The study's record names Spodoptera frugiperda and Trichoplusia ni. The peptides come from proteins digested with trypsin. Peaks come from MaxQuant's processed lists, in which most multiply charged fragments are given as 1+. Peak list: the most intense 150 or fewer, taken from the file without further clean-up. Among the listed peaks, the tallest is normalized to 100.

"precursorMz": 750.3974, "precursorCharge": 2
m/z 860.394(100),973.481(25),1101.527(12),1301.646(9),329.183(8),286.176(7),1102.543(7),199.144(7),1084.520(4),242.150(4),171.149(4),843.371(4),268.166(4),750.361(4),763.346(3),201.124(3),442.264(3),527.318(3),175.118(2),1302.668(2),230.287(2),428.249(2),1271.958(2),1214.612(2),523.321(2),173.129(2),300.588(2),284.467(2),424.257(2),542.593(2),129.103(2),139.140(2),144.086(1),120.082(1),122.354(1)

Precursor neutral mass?
1498.780 Da; that is (m/z − 1.00728) times 2.

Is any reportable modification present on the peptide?
No, none.

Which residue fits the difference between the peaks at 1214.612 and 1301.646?
The gap amounts to 87.034; the matching residue is serine (S) at residue mass 87.032.

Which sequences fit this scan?
#1 VVSLQLPSGPSMER: 0.99

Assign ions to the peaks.
y8 at 860.394 | y9 at 973.481 | y10 at 1101.527 | y12 at 1301.646 | internal SLQ at 329.183 | b3 at 286.176 | b2 at 199.144 | y10-17 at 1084.520 | internal LQ at 242.150 | a2 at 171.149 | y8-17 at 843.371 | b3-18 at 268.166 | y7 at 763.346 | internal SL at 201.124 | internal SLQL at 442.264 | b5 at 527.318 | y1 at 175.118 | internal VSLQ at 428.249 | y11 at 1214.612 | internal SL-28 at 173.129